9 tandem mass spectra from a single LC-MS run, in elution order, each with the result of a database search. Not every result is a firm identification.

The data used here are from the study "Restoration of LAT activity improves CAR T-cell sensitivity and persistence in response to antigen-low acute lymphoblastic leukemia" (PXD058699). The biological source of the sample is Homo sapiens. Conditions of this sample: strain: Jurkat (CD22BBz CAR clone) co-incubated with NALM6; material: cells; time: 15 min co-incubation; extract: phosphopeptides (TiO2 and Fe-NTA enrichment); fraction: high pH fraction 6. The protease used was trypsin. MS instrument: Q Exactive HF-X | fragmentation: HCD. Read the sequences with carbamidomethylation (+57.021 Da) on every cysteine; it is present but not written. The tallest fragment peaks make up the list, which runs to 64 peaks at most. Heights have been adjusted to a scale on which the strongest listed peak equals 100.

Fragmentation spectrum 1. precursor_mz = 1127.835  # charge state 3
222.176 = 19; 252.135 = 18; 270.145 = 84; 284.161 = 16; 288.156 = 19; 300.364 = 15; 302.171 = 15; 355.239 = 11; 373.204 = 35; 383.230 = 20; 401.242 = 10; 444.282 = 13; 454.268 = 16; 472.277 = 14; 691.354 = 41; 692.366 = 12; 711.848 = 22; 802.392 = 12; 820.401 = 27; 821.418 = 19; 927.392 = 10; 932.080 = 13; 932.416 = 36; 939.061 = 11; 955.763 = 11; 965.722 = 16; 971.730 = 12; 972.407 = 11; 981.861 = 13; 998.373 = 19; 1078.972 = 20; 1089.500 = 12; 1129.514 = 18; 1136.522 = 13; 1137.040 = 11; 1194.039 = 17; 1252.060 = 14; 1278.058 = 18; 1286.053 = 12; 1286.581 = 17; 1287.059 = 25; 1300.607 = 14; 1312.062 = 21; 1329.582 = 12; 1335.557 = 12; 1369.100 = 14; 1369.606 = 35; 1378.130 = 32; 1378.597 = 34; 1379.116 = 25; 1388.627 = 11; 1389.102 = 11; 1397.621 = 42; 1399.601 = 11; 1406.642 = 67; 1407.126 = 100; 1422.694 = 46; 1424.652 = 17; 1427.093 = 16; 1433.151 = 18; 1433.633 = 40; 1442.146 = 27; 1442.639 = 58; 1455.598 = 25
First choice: VSTLAGPSS[Phospho]DDENEEESK[Label:2H(4)]PEK[Label:2H(4)]EDEPQEDAK[Label:2H(4)]
Chance of being right: 55%
Alternative assignments: VSTLAGPS[Phospho]SDDENEEESK[Label:2H(4)]PEK[Label:2H(4)]EDEPQEDAK[Label:2H(4)], 35%
Ion assignments (best match):
- 222.176: y2
- 270.145: b3-H2O
- 284.161: int. STL-H2O
- 288.156: b3
- 302.171: int. STL
- 383.230: b4-H2O
- 401.242: b4
- 444.282: a5
- 454.268: b5-H2O
- 472.277: b5
- 691.354: y6
- 711.848: y12(2+)
- 802.392: y7-H2O
- 820.401: y7
- 821.418: y14(2+)
- 1136.522: y19(2+)
- 1194.039: y20(2+)
- 1286.053: y22-H3PO4(2+)
- 1329.582: y23-H3PO4(2+)
- 1378.130: y24-H3PO4(2+)
- 1378.597: y23(2+)
- 1406.642: y25-H3PO4(2+)
- 1422.694: y12
- 1427.093: y24(2+)
- 1442.146: y26-H3PO4(2+)
- 1442.639: y26-H3PO4(2+)+i
- 1455.598: y25(2+)

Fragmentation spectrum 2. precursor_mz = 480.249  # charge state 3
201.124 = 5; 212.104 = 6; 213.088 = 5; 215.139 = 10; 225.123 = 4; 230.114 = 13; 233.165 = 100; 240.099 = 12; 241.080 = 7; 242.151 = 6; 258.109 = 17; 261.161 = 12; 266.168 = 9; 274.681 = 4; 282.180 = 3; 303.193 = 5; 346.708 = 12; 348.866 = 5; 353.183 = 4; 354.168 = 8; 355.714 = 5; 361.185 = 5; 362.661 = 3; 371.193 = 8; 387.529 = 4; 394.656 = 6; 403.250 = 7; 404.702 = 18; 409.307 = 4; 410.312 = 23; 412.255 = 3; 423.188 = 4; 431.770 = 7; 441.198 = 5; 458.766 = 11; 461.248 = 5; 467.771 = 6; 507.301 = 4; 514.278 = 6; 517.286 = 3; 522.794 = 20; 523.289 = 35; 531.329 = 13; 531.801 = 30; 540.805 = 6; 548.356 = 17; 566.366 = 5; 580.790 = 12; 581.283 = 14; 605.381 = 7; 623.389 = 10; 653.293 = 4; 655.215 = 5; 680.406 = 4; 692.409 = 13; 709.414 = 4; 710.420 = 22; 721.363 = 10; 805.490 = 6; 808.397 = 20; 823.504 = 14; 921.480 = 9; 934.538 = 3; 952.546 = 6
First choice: FIQELSGSS[Phospho]PK[Label:2H(4)]R[Label:13C(6)]
Chance of being right: 85%
Alternative assignments: FIQELSGS[Phospho]SPK[Label:2H(4)]R[Label:13C(6)], 15%
Ion assignments (best match):
- 201.124: int. LS
- 230.114: int. QE-CO
- 233.165: a2
- 240.099: int. QE-H2O
- 242.151: int. IQ
- 258.109: int. QE
- 261.161: b2
- 353.183: int. IQE-H2O
- 355.714: y7-H3PO4(2+)
- 361.185: y6(2+)
- 371.193: int. IQE
- 404.702: y7(2+)
- 410.312: y3
- 412.255: y8-H3PO4(2+)
- 461.248: y8(2+)
- 540.805: y10-H3PO4(2+)
- 566.366: y5-H3PO4
- 580.790: y10-H2O(2+)
- 581.283: y10-NH3(2+)
- 623.389: y6-H3PO4
- 710.420: y7-H3PO4
- 721.363: y6
- 808.397: y7
- 823.504: y8-H3PO4
- 921.480: y8
- 952.546: y9-H3PO4

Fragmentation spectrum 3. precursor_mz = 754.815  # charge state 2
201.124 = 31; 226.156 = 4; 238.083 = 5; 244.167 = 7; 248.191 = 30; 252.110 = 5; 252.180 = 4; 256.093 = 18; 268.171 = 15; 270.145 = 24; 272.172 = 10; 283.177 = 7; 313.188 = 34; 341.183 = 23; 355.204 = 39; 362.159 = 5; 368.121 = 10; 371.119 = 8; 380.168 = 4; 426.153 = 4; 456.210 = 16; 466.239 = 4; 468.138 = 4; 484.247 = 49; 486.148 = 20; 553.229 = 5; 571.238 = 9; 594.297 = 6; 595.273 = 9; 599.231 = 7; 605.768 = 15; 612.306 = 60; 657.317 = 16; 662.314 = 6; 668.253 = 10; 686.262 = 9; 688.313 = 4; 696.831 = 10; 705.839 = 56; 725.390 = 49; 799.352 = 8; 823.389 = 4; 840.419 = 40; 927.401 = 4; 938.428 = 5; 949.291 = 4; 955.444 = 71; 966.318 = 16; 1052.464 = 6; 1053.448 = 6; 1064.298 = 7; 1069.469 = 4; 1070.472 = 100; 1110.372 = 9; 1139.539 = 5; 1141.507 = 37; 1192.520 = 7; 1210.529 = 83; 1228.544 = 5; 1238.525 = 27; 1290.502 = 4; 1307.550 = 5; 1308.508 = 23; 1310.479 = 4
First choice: SIS[Phospho]ADDDLQESSR[Label:13C(6)]
Chance of being right: 99%
Ion assignments:
- 201.124: b2
- 268.171: y2
- 270.145: b3-H3PO4
- 341.183: b4-H3PO4
- 355.204: y3
- 368.121: b3
- 456.210: b5-H3PO4
- 466.239: y4-H2O
- 484.247: y4
- 571.238: b6-H3PO4
- 594.297: y5-H2O
- 595.273: y5-NH3
- 605.768: y11-H3PO4(2+)
- 612.306: y5
- 662.314: y12-H3PO4(2+)
- 686.262: b7-H3PO4
- 725.390: y6
- 799.352: b8-H3PO4
- 823.389: y7-NH3
- 840.419: y7
- 927.401: b9-H3PO4
- 955.444: y8
- 1052.464: y9-H2O
- 1053.448: y9-NH3
- 1070.472: y9
- 1141.507: y10
- 1210.529: y11-H3PO4
- 1290.502: y11-H2O
- 1308.508: y11
- 1310.479: b12-H2O

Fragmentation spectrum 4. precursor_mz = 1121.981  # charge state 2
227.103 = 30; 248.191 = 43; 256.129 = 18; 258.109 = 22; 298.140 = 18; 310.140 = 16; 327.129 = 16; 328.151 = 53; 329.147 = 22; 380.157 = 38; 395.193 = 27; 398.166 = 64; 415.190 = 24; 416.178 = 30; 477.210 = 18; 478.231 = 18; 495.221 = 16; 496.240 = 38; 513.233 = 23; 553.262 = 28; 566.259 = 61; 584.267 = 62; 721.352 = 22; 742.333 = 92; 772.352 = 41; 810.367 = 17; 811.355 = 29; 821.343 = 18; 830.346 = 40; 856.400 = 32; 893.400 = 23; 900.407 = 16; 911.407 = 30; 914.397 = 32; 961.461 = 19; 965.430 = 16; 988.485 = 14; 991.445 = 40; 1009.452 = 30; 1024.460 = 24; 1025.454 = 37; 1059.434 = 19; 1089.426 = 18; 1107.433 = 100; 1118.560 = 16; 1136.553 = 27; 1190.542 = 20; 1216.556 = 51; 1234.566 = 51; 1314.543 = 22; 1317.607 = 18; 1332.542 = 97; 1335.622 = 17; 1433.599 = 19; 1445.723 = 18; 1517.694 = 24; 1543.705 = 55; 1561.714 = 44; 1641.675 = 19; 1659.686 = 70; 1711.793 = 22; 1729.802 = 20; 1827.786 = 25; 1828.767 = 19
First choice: EGAASPAPETPQPTS[Phospho]PETS[Phospho]PK[Label:2H(4)]
Chance of being right: 98%
Ion assignments:
- 227.103: int. PE
- 248.191: y2
- 256.129: int. ASP
- 258.109: b3
- 298.140: int. APE
- 310.140: int. PET-H2O
- 328.151: int. PET
- 329.147: b4
- 395.193: int. PAPE
- 398.166: b5-H2O
- 415.190: y3
- 416.178: b5
- 495.221: b6-H2O
- 496.240: int. PAPET
- 513.233: b6
- 553.262: int. PETPQ
- 566.259: b7-H2O
- 584.267: b7
- 742.333: y6
- 810.367: b9
- 811.355: y7-H3PO4
- 821.343: y14-H2O(2+)
- 830.346: y14(2+)
- 893.400: b10-H2O
- 911.407: b10
- 914.397: y16(2+)
- 1009.452: y9-H3PO4
- 1089.426: y9-H2O
- 1107.433: y9
- 1216.556: b13-NH3
- 1234.566: y11-H3PO4
- 1314.543: y11-H2O
- 1317.607: b14-NH3
- 1332.542: y11
- 1335.622: y12-H3PO4
- 1433.599: y12
- 1561.714: y14-H3PO4
- 1641.675: y14-H2O
- 1659.686: y14
- 1729.802: y16-H3PO4
- 1827.786: y16
- 1828.767: b18

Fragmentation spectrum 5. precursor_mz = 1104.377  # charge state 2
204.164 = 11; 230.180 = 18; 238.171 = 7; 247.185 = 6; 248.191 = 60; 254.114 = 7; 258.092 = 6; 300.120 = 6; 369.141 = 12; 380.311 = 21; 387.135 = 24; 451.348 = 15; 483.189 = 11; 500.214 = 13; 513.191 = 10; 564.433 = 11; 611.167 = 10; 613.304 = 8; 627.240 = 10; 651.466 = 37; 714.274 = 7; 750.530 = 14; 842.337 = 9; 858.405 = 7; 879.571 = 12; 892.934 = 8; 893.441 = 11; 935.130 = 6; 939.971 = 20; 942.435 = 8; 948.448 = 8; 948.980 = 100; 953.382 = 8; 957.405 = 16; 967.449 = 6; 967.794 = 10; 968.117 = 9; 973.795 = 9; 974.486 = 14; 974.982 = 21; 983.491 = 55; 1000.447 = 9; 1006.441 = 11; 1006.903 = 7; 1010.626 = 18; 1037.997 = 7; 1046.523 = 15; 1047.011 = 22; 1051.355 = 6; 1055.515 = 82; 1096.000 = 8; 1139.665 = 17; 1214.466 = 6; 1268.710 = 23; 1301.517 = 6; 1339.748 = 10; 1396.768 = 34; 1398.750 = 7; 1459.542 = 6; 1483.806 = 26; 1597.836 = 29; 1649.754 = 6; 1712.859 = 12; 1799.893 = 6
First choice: no reliable match

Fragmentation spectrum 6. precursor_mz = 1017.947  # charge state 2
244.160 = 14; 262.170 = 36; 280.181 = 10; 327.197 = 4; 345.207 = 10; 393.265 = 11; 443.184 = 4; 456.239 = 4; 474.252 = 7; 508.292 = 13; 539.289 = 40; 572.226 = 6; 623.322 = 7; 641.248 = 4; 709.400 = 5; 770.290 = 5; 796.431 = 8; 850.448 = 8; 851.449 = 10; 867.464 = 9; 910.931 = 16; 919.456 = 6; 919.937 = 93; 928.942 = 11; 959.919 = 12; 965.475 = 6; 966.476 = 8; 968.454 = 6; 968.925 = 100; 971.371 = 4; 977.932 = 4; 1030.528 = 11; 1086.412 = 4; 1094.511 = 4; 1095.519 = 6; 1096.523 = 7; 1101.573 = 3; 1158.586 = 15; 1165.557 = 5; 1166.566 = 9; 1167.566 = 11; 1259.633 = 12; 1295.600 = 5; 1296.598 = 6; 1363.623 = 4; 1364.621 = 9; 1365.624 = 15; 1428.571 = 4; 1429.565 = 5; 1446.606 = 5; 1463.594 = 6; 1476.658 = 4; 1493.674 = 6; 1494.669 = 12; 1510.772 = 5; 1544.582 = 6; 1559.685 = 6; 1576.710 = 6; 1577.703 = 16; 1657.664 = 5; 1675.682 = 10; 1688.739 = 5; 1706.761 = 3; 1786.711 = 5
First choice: S[Phospho]SSM[Oxidation]SSLTGAYASGIPSSSR[Label:13C(6)]
Chance of being right: 60%
Alternative assignments: SSSM[Oxidation]S[Phospho]SLTGAYASGIPSSSR[Label:13C(6)], 10%; SSSM[Oxidation]SS[Phospho]LTGAYASGIPSSSR[Label:13C(6)], 10%; SSS[Phospho]M[Oxidation]SSLTGAYASGIPSSSR[Label:13C(6)], 5%
Ion assignments (best match):
- 539.289: y5
- 709.400: y7
- 796.431: y8
- 867.464: y9
- 1030.528: y10
- 1101.573: y11
- 1158.586: y12
- 1259.633: y13

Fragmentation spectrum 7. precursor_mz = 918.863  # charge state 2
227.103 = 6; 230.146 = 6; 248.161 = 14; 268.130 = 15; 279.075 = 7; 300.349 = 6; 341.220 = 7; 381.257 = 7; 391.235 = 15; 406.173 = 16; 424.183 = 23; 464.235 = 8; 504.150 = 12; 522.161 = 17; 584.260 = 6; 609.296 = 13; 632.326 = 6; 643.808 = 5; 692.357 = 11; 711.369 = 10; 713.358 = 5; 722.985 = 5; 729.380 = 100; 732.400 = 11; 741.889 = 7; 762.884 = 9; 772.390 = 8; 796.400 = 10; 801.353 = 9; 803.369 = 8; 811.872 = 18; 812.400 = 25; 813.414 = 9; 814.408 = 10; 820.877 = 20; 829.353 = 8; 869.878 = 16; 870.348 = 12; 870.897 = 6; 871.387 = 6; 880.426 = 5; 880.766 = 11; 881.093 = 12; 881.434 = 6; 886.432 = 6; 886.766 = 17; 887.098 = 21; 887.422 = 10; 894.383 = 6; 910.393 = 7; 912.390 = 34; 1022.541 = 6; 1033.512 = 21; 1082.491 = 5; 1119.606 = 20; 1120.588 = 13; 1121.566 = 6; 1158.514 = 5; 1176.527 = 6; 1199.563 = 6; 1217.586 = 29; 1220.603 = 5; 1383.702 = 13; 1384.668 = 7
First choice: T[Phospho]PSSS[Phospho]PPIT[Phospho]PPASETK
Chance of being right: 85%
Alternative assignments: TPS[Phospho]SS[Phospho]PPIT[Phospho]PPASETK, 5%
Ion assignments (best match):
- 248.161: y2
- 268.130: b3-H3PO4
- 279.075: b2
- 464.235: y4
- 522.161: b5-H3PO4
- 609.296: y11(2+)
- 632.326: y6
- 643.808: y12-H3PO4(2+)
- 711.369: y7-H2O
- 729.380: y7
- 829.353: b8-H3PO4
- 869.878: p-H3PO4(2+)
- 910.393: y8
- 1119.606: y11-H3PO4
- 1199.563: y11-H2O
- 1217.586: y11

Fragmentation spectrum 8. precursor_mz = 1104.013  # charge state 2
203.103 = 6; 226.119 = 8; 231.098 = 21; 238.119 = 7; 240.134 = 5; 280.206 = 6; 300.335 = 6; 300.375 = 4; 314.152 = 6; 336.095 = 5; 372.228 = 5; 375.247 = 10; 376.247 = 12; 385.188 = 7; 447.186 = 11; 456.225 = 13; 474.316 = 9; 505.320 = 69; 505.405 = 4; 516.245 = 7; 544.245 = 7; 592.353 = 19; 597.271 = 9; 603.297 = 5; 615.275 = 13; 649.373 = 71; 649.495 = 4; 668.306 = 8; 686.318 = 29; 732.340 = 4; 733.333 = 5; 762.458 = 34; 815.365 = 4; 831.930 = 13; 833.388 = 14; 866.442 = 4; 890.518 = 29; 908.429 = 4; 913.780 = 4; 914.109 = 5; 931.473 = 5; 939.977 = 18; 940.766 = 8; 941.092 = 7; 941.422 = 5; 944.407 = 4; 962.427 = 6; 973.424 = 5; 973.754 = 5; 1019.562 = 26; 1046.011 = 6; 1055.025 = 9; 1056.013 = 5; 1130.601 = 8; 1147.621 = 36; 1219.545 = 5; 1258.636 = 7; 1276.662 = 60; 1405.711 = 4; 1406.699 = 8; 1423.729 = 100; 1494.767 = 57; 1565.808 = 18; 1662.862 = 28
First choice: TEFS[Phospho]PAAFEQEQLGSPQVR[Label:13C(6)]
Chance of being right: 99%
Ion assignments:
- 203.103: a2
- 226.119: int. PQ
- 231.098: b2
- 240.134: int. PAA
- 280.206: y2
- 336.095: int. S[Phospho]PA
- 447.186: b4-H3PO4
- 505.320: y4
- 516.245: int. PAAFE
- 544.245: b5-H3PO4
- 592.353: y5
- 615.275: b6-H3PO4
- 649.373: y6
- 686.318: b7-H3PO4
- 762.458: y7
- 831.930: y15(2+)
- 833.388: b8-H3PO4
- 866.442: y16-H3PO4(2+)
- 890.518: y8
- 939.977: y17-H3PO4(2+)
- 962.427: b9-H3PO4
- 1019.562: y9
- 1055.025: p-H3PO4(2+)
- 1130.601: y10-NH3
- 1147.621: y10
- 1276.662: y11
- 1405.711: y12-H2O
- 1406.699: y12-NH3
- 1423.729: y12
- 1494.767: y13
- 1565.808: y14
- 1662.862: y15

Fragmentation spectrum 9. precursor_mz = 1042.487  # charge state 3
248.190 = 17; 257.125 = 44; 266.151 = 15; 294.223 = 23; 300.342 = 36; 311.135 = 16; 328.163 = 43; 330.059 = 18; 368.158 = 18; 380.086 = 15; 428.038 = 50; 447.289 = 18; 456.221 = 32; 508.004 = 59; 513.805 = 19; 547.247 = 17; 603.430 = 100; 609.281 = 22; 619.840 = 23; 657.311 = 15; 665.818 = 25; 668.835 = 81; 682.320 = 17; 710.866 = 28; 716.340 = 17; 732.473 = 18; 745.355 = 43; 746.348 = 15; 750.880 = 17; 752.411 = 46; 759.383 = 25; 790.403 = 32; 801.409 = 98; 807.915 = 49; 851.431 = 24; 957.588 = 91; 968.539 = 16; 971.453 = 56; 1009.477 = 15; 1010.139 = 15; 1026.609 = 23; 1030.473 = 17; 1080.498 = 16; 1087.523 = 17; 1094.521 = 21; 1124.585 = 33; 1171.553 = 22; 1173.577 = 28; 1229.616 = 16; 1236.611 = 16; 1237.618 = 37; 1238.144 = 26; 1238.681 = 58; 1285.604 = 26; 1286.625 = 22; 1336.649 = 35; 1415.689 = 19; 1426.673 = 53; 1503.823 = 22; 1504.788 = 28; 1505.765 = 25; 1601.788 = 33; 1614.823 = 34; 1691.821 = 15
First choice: GQAAQPEPS[Phospho]TGFTATPPAPDS[Phospho]PQEPLVLR[Label:13C(6)]
Chance of being right: 25%
Alternative assignments: GQAAQPEPSTGFTAT[Phospho]PPAPDS[Phospho]PQEPLVLR[Label:13C(6)], 25%; GQAAQPEPSTGFT[Phospho]ATPPAPDS[Phospho]PQEPLVLR[Label:13C(6)], 20%; GQAAQPEPST[Phospho]GFTATPPAPDS[Phospho]PQEPLVLR[Label:13C(6)], 15%
Ion assignments (best match):
- 257.125: b3
- 266.151: int. PPA
- 294.223: y2
- 311.135: b4-NH3
- 328.163: b4
- 380.086: int. PDS[Phospho]
- 456.221: b5
- 513.805: y9-H3PO4(2+)
- 603.430: y5
- 619.840: y11-H3PO4(2+)
- 668.835: y11(2+)
- 682.320: b7
- 732.473: y6
- 752.411: y14-H3PO4(2+)
- 801.409: y14(2+)
- 957.588: y8
- 1026.609: y9-H3PO4
- 1124.585: y9
- 1173.577: y22-H3PO4(2+)
- 1238.681: y11-H3PO4
- 1286.625: y24-H3PO4(2+)
- 1336.649: y11
- 1426.673: b15-H3PO4
- 1503.823: y14-H3PO4
- 1601.788: y14
- 1691.821: b18-H3PO4